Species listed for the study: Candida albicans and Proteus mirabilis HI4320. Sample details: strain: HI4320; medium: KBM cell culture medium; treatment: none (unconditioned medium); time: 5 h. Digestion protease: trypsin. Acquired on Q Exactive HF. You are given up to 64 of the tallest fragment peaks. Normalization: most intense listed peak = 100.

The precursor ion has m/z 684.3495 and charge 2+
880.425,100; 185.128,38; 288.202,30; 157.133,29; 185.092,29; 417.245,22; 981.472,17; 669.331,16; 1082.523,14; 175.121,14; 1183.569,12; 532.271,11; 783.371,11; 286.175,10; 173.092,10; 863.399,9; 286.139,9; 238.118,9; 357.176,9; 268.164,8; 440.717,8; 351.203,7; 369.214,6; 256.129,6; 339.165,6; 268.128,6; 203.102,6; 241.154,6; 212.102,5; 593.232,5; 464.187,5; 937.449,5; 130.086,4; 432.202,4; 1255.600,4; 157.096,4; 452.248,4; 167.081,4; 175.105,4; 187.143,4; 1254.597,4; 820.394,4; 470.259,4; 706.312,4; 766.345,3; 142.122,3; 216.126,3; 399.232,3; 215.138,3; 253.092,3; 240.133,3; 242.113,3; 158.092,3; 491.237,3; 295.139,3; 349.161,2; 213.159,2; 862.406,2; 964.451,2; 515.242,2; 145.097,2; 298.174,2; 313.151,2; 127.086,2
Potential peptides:
- IATTTPNHDELR, probability 99%
Chemical formula: C57H94N18O21
Mass error: +0.3 ppm
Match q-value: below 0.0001
Protein: Hydrolase (PMI0600, B4ESU0)
Location: 158-169
Taxon: Proteus mirabilis
Measured neutral mass: 1366.684 Da
Explained peaks:
145.097,AT-CO internal
157.133,a2
158.092,y1-NH3
173.092,AT internal
175.121,y1
185.092,TT-H2O internal
185.128,b2
203.102,TT internal
212.102,PN internal
253.092,HD internal
268.164,b3-H2O
286.175,b3
288.202,y2
295.139,TPN-H2O internal
313.151,TPN internal
349.161,PNH internal
369.214,b4-H2O
399.232,y3-H2O
417.245,y3
432.202,y7-NH3++
440.717,y7++
464.187,PNHD internal
470.259,b5-H2O
491.237,y8++
515.242,y4-NH3
532.271,y4
593.232,PNHDE internal
669.331,y5
706.312,PNHDEL internal
766.345,y6-NH3
783.371,y6
862.406,y7-H2O
863.399,y7-NH3
880.425,y7
964.451,y8-NH3
981.472,y8
1082.523,y9
1183.569,y10
1254.597,y11
1255.600,y11 iso1